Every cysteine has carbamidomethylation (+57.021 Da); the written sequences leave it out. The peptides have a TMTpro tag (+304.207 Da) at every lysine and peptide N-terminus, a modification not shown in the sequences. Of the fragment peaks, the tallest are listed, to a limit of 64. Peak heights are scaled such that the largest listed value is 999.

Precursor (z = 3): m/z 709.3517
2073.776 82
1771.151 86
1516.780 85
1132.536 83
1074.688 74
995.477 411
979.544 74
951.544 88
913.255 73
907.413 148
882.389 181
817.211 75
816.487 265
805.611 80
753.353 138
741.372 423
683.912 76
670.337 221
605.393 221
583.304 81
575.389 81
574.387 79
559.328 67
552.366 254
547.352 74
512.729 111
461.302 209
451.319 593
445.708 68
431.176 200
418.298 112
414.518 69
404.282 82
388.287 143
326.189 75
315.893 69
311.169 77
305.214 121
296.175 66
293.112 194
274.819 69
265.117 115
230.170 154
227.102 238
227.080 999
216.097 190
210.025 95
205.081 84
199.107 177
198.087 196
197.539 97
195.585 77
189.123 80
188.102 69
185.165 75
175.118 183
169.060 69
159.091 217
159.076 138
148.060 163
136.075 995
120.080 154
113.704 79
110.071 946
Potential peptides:
1. VGIQNYLQSQMEPEGE (0.99)
Modifications: only the fixed ones
Theoretical neutral mass: 2125.0322 Da
Precursor error: +0.5 ppm
Explained intensity: 20%
Bond coverage: 8 of 15
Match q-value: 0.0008
Precursor neutral mass: 2125.033 Da
Annotated peaks: 136.075 (imm(Y)), 816.487 (b(5)), 461.302 (b(2)), 431.176 (y(4)), 148.060 (y(1)), 305.214 (tag ion), 205.081 (y(2)), 404.282 (b(1)), 574.387 (b(3)), 979.544 (b(6))

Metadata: Digestion of the proteins employed trypsin. Note that the instrument was Orbitrap Exploris 480. Note that fragments of known charge are reported as if singly charged.